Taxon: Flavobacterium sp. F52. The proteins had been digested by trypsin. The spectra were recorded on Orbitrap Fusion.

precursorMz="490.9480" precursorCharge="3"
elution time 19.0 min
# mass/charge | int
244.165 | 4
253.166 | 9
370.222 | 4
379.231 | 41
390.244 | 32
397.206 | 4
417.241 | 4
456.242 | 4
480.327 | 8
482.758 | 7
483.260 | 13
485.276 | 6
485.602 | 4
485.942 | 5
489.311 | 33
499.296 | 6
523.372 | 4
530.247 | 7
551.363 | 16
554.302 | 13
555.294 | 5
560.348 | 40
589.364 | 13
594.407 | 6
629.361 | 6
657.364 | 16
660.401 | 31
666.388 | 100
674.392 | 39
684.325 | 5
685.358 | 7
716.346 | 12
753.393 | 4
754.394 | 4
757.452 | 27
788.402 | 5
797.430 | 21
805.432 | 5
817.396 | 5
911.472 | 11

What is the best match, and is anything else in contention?
IRPLADMNAVSKR 0.90

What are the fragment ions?
253.17: b2-17
390.24: y3
397.21: internal PLAD
456.24: b8^2
480.33: b4
489.31: y4
523.37: a5
551.36: b5
560.35: y5
657.36: y6-17
666.39: b6
674.39: y6
788.40: y7-17
797.43: b7
805.43: y7
911.47: b8